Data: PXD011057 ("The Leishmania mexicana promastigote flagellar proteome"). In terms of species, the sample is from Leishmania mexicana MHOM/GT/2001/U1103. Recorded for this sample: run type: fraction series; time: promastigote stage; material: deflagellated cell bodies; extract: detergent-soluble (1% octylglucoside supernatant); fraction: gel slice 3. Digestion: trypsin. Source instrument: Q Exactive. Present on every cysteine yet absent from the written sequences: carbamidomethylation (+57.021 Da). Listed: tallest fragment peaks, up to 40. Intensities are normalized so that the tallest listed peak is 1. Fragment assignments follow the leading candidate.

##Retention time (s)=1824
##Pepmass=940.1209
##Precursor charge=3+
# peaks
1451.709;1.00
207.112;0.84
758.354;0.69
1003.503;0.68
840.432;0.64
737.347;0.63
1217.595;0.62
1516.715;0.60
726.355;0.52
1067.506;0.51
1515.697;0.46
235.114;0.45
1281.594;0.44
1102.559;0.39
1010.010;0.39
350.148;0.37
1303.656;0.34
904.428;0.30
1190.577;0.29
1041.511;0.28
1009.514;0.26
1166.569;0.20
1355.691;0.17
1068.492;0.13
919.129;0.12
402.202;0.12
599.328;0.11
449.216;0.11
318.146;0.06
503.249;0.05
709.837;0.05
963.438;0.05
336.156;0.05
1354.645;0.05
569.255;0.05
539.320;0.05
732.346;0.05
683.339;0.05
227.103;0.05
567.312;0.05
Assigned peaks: {"599.328": "y(5)", "904.428": "y(8)", "1067.506": "y(9)", "1166.569": "y(10)", "1281.594": "y(11)", "709.837": "y(12) 2+", "1515.697": "y(13)", "758.354": "y(13) 2+", "1041.511": "y(19) 2+", "336.156": "b(3)", "737.347": "b(7)", "963.438": "b(9)", "1190.577": "b(12)", "1303.656": "b(13)", "683.339": "y(6)-NH3", "840.432": "y(8)-CH4SO", "1003.503": "y(9)-CH4SO", "1217.595": "y(11)-CH4SO", "1354.645": "y(12)-CH4SO", "1451.709": "y(13)-CH4SO", "726.355": "y(13)-CH4SO 2+", "1009.514": "y(19)-CH4SO 2+", "318.146": "b(3)-H2O", "207.112": "a(2)", "227.103": "internal-PE", "350.148": "internal-PHD", "402.202": "internal-TGKD", "449.216": "internal-PHDV", "567.312": "internal-PELGGI", "1010.010": "y(19)-CH4SO 2+ isotope"}
Ranked matches:
1) SFTTGKDPELGGIPHDVYGM(+15.99)TTHSVR, 0.90
Molecular formula: C122H188N34O41S; Calculated monoisotopic mass: 2817.3392 Da; Matched intensity: 83%; Protein: NAD-specific glutamate dehydrogenase (LMXM_15_1010, E9AQA0); Protein's organism: Leishmania mexicana; Neutral mass: 2817.341 Da